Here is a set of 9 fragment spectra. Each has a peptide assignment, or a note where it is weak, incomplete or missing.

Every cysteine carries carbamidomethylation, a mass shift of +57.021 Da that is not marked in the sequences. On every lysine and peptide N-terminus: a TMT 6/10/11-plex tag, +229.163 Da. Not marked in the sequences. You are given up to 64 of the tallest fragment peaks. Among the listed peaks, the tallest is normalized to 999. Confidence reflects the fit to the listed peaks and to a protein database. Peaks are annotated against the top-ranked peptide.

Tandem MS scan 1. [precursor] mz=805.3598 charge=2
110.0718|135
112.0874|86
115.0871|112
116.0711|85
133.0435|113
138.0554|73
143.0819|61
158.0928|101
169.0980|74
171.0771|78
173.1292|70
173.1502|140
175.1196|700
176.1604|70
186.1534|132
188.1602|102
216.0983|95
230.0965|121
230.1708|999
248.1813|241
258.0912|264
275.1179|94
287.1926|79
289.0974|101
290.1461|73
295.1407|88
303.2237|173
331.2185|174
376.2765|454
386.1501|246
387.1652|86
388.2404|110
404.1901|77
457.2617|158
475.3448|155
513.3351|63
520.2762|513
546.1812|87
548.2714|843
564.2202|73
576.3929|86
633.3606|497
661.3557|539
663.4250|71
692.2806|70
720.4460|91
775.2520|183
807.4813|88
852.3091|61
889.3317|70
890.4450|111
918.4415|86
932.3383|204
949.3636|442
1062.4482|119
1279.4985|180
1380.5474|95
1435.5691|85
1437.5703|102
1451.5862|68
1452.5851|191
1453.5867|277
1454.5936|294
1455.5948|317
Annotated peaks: y1 +R = 175.1196, y2 +N(+0.98) = 290.1461, y3 +N = 404.1901, y4 +C = 564.2202, y5 +Q = 692.2806, y6 +C = 852.3091, y7 +P = 949.3636, y8 +L = 1062.4482, y10 +GC = 1279.4985, b1 +T = 331.2185, b2 +G = 388.2404, b3 +C = 548.2714, b4 +L = 661.3557, b6 +PC = 918.4415, y1-NH3 = 158.0928, y3-NH3 = 387.1652, y7-NH3 = 932.3383, a1 = 303.2237, a3 = 520.2762, a4 = 633.3606, a6 = 890.4450, internal PCQ = 386.1501, internal PCQC = 546.1812, internal PCQCNN(+0.98) = 775.2520, imm(R-NH3) = 112.0874, imm(C(cam)) = 133.0435, cleaved tag = 230.1708
Sequence: TGCLPCQCNN(+0.98)R
Confidence: 99%
Error: +2.5 ppm
Bond coverage: 10 of 10

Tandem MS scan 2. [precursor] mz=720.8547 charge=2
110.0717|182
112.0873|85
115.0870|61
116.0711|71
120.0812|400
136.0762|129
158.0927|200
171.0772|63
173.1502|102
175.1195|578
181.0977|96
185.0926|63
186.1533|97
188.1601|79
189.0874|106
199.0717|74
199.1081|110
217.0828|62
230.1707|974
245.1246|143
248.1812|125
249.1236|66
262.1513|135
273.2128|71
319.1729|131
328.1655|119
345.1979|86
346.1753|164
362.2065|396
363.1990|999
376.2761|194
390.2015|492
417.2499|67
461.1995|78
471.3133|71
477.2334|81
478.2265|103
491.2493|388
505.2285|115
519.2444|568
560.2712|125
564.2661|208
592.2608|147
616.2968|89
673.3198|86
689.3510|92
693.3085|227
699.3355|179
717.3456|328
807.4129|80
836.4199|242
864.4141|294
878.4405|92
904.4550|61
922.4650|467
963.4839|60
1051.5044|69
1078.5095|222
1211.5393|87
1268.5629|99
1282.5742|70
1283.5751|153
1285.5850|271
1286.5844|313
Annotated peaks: y1 +R = 175.1195, y2 +S = 262.1513, y3 +T = 363.1990, y4 +N(+0.98) = 478.2265, y8 = 922.4650, y9 +E = 1051.5044, b1 +C = 390.2015, b2 +E = 519.2444, b3 +P = 616.2968, b4 +T = 717.3456, b5 +F = 864.4141, b6 +V = 963.4839, b7 +N(+0.98) = 1078.5095, y1-NH3 = 158.0927, y2-NH3 = 245.1246, y3-NH3 = 346.1753, y4-NH3 = 461.1995, y5-NH3 = 560.2712, y8-H2O = 904.4550, b4-H2O = 699.3355, a1 = 362.2065, a2 = 491.2493, a4 = 689.3510, a5 = 836.4199, internal TS-H2O = 171.0772, internal PT-H2O = 181.0977, internal TS = 189.0874, internal N(+0.98)T-H2O = 199.0717, internal PT = 199.1081, internal N(+0.98)T = 217.0828, internal TF = 249.1236, imm(R-NH3) = 112.0873, imm(F) = 120.0812, cleaved tag = 230.1707
Sequence: CEPTFVN(+0.98)TSR
Confidence: 99%
Error: +2.1 ppm
Bond coverage: 9 of 9

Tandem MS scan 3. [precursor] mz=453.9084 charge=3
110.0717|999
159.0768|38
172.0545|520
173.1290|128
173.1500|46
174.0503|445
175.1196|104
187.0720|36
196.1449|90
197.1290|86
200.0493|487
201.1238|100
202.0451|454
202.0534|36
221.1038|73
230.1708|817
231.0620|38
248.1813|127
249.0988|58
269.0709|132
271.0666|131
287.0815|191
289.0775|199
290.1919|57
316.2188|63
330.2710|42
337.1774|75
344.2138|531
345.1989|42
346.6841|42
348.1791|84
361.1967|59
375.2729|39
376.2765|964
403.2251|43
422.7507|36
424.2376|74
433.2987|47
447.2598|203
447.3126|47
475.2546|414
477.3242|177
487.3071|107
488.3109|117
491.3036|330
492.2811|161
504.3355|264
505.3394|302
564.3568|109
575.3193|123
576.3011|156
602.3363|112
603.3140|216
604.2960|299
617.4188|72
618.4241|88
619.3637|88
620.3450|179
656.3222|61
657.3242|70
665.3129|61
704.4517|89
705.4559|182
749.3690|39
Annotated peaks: y1 +K = 376.2765, y2 +N(+0.98) = 491.3036, y3 +Q(+0.98) = 620.3450, b1 +N = 344.2138, b2 +M = 475.2546, b3 +Q = 603.3140, y3-H2O = 602.3363, a1 = 316.2188, a2 = 447.2598, a3 = 575.3193, imm(H) = 110.0717, cleaved tag = 230.1708
Sequence: NMQHQ(+0.98)N(+0.98)K
Confidence: 75%
Not ruled out: NMQ(+0.98)HQN(+0.98)K (20%)

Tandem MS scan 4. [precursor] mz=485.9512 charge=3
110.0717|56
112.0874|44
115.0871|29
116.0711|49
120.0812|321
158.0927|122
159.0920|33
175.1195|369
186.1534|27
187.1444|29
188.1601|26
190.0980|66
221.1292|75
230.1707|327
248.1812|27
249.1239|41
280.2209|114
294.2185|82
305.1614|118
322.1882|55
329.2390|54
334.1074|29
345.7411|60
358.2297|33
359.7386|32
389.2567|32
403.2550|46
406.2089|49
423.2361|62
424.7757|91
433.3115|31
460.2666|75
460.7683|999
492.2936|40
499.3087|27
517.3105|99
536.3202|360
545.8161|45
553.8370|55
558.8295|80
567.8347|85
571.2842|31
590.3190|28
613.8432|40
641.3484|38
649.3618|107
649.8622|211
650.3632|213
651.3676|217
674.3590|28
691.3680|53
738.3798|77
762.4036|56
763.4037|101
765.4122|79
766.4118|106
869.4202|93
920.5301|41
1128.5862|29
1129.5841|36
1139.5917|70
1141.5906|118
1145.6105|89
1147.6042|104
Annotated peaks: y1 +R = 175.1195, y2 +F = 322.1882, y3 +T = 423.2361, y4 +I = 536.3202, y6 +SN(+0.98) = 738.3798, y7 +M = 869.4202, b1^2 +K = 294.2185, b2^2 +M = 359.7386, b3^2 +S = 403.2550, b4 +N(+0.98) = 920.5301, b4^2 = 460.7683, b5^2 +I = 517.3105, b6^2 +T = 567.8347, y1-NH3 = 158.0927, y2-NH3 = 305.1614, y3-NH3 = 406.2089, b6-H2O^2 = 558.8295, internal TF-CO = 221.1292, internal TF = 249.1239, internal MSN(+0.98) = 334.1074, imm(R-NH3) = 112.0874, imm(F) = 120.0812, cleaved tag = 230.1707
Sequence: KMSN(+0.98)ITFR
Confidence: 99%
Error: -0.2 ppm
Bond coverage: 7 of 7

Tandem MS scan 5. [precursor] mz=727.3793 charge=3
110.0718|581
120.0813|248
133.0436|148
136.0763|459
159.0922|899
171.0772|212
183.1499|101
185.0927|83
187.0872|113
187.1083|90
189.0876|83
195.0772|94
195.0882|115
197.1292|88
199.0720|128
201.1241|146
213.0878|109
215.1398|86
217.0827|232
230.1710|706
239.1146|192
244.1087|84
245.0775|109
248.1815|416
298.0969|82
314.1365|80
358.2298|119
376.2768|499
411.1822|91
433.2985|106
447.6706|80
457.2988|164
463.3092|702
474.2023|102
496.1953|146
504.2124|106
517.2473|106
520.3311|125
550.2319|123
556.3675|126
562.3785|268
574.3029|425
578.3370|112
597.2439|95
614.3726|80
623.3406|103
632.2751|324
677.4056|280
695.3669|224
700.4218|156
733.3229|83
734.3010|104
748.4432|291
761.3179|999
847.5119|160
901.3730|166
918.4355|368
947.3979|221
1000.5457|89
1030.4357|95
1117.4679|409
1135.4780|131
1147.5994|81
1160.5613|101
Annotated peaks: y1 +K = 376.2768, y2 +S = 463.3092, y3 +V = 562.3785, y4 +N(+0.98) = 677.4056, y5 +A = 748.4432, y6 +V = 847.5119, b3 +DGD = 517.2473, b4 +D = 632.2751, b5 +E = 761.3179, b6 +W = 947.3979, b8 +TS = 1135.4780, b7-H2O = 1030.4357, b8-H2O = 1117.4679, a5 = 733.3229, internal TS-H2O = 171.0772, internal SV = 187.1083, internal TS = 189.0876, internal DE-CO = 217.0827, internal DE = 245.0775, internal EWTS = 504.2124, imm(W) = 159.0922, cleaved tag = 230.1710
Sequence: DGDDEWTSVVVAN(+0.98)VSK
Confidence: 99%
Error: +5.1 ppm
Bond coverage: 11 of 15

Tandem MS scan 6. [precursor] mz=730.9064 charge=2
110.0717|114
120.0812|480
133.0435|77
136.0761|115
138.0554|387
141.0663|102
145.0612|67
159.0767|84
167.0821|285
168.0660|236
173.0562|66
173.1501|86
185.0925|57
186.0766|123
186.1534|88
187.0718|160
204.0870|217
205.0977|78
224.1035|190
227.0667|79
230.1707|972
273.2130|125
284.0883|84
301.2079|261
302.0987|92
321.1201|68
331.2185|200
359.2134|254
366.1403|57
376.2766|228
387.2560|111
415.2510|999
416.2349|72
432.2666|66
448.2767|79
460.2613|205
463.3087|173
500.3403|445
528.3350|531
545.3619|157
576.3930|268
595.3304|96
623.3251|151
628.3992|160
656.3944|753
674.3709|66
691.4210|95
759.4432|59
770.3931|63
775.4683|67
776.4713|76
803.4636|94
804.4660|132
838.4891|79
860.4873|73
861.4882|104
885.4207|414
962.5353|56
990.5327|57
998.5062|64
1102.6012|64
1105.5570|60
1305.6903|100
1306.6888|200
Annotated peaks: y1 +K = 376.2766, y2 +S = 463.3087, y3 +L = 576.3930, y4 +N(+0.98) = 691.4210, y5 +F = 838.4891, y7 +TY = 1102.6012, b1 +E = 359.2134, b2 +T = 460.2613, b3 +Y = 623.3251, b4 +F = 770.3931, b5 +N(+0.98) = 885.4207, b6 +L = 998.5062, a1 = 331.2185, a2 = 432.2666, a3 = 595.3304, imm(F) = 120.0812, imm(Y) = 136.0761, cleaved tag = 230.1707
Sequence: ETYFN(+0.98)LSK
Confidence: 99%
Error: +1.2 ppm
Bond coverage: 7 of 7

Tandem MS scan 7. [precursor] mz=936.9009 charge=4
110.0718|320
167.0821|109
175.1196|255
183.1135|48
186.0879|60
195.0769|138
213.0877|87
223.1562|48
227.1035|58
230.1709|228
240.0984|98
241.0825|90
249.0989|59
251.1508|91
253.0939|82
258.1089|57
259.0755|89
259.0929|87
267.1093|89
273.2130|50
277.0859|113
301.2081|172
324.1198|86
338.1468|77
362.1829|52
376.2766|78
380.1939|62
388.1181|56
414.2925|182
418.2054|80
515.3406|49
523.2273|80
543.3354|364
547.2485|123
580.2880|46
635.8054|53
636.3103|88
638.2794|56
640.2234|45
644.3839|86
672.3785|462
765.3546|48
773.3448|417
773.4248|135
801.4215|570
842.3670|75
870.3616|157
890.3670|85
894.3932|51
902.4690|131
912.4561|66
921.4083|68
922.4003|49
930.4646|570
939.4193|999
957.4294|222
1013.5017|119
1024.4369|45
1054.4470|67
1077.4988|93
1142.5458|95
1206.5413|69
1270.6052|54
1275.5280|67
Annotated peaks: y1 +R = 175.1196, y3 +QD = 418.2054, y4 +E = 547.2485, y6 +PE = 773.3448, b1 +A = 301.2081, b2 +L = 414.2925, b3 +E = 543.3354, b4 +E = 672.3785, b5 +E = 801.4215, b6 +E = 930.4646, b7 +M(+15.99) = 1077.4988, b8 +E = 1206.5413, y7-H3PO4 = 842.3670, y8-H3PO4 = 939.4193, y9-H3PO4 = 1054.4470, b6-H2O = 912.4561, b7-CH4SO = 1013.5017, b8-CH4SO = 1142.5458, b9-CH4SO = 1270.6052, a1 = 273.2130, a3 = 515.3406, a4 = 644.3839, a5 = 773.4248, a6 = 902.4690, internal GQ = 186.0879, internal DP = 213.0877, internal HL-CO = 223.1562, internal PE = 227.1035, internal EQ-H2O = 240.0984, internal EE-H2O = 241.0825, internal EH-H2O = 249.0989, internal HL = 251.1508, internal HD = 253.0939, internal EQ = 258.1089, internal EM(+15.99)-H2O = 259.0755, internal EE = 259.0929, internal EH = 267.1093, internal EM(+15.99) = 277.0859, internal AEH = 338.1468, internal EHL-H2O = 362.1829, internal EHL = 380.1939, imm(H) = 110.0718, cleaved tag = 230.1709
Sequence: ALEEEEM(+15.99)EQVGQAEHLEEEHDPS(+79.97)PEEQDR
Confidence: 99%
Error: +3.3 ppm
Bond coverage: 12 of 28

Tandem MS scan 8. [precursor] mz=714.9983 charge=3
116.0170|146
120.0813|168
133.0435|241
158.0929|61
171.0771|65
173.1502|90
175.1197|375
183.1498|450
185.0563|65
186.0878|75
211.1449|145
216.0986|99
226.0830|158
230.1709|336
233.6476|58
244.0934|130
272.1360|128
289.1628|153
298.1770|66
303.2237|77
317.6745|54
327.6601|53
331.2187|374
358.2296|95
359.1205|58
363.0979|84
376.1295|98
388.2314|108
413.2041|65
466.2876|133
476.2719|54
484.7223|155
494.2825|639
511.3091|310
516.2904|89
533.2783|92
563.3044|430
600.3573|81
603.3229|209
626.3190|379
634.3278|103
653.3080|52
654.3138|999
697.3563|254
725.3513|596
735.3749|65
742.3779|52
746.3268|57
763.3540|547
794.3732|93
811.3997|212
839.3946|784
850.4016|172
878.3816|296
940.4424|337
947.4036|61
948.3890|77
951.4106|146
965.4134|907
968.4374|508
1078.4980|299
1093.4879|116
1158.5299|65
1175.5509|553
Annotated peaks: y1 +R = 175.1197, y2 +N = 289.1628, y3 +V = 388.2314, y4 +Q = 516.2904, y5 +S = 603.3229, y6 +C = 763.3540, y7 +N(+0.98) = 878.3816, y8 +S = 965.4134, y9 +L = 1078.4980, y10 +P = 1175.5509, b1 +T = 331.2187, b2 +Y = 494.2825, b3 +C = 654.3138, b4 +A = 725.3513, b5 +N = 839.3946, b6 +E = 968.4374, y1-NH3 = 158.0929, y2-NH3 = 272.1360, y6-NH3 = 746.3268, y8-H2O = 947.4036, y8-NH3 = 948.3890, y10-NH3 = 1158.5299, b2-H2O = 476.2719, b6-NH3 = 951.4106, a1 = 303.2237, a2 = 466.2876, a3 = 626.3190, a4 = 697.3563, a5 = 811.3997, a6 = 940.4424, internal PL-CO = 183.1498, internal AN = 186.0878, internal PL = 211.1449, internal SQ = 216.0986, internal NE-H2O = 226.0830, internal NE = 244.0934, internal PLS = 298.1770, internal SN(+0.98)C = 363.0979, internal CSQ = 376.1295, internal PLSN(+0.98) = 413.2041, imm(C(cam)) = 133.0435, cleaved tag = 230.1709
Sequence: TYCANEPLSN(+0.98)CSQVNR
Confidence: 99%
Error: +2.7 ppm
Bond coverage: 15 of 15

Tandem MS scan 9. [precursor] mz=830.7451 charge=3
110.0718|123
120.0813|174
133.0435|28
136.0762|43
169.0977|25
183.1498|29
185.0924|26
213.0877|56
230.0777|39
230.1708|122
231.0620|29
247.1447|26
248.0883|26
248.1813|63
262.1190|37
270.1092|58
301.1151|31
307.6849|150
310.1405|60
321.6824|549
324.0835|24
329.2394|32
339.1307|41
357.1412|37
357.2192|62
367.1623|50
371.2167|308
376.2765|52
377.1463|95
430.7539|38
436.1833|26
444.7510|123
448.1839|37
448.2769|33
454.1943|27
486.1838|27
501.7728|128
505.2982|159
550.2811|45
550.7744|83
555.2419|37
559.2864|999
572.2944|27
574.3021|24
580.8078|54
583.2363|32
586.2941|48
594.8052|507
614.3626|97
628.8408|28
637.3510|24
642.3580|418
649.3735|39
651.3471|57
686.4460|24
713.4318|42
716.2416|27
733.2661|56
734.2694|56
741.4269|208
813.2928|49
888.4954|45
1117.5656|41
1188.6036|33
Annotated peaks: y2 +ND = 248.0883, y7 = 733.2661, b2 +AF = 448.2769, b3 +G = 505.2982, b4 +H = 642.3580, b4^2 = 321.6824, b5 +V = 741.4269, b5^2 = 371.2167, b6 +F = 888.4954, b6^2 = 444.7510, b7^2 +N = 501.7728, b8 +D = 1117.5656, b8^2 = 559.2864, b9 +A = 1188.6036, b9^2 = 594.8052, b10^2 +L = 651.3471, y2-H2O = 230.0777, y2-NH3 = 231.0620, y7-NH3 = 716.2416, y8-NH3 = 813.2928, b8-H2O^2 = 550.2811, b8-NH3^2 = 550.7744, b9-NH3^2 = 586.2941, a4 = 614.3626, a5 = 713.4318, internal PN(+0.98)-CO = 185.0924, internal PN(+0.98) = 213.0877, internal VF = 247.1447, internal FN = 262.1190, internal PN(+0.98)G = 270.1092, internal NDA = 301.1151, internal PPN(+0.98) = 310.1405, internal PN(+0.98)GS = 357.1412, internal PPN(+0.98)G = 367.1623, internal FND = 377.1463, internal FNDA = 448.1839, internal PPN(+0.98)GS = 454.1943, internal PN(+0.98)GSE = 486.1838, internal PPN(+0.98)GSE = 583.2363, imm(H) = 110.0718, imm(F) = 120.0813, cleaved tag = 230.1708
Sequence: AFGHVFNDALVFLPPN(+0.98)GSEND
Confidence: 95%
Error: +2.8 ppm
Bond coverage: 11 of 20

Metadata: organism=Mus musculus. Islet proteins digested, TMT labeled, sequential TiO2 enrichment of phosphopeptides and formerly sialylated N-linked glycopeptides; LC-MS/MS on Orbitrap Fusion Lumos and Q Exactive HF.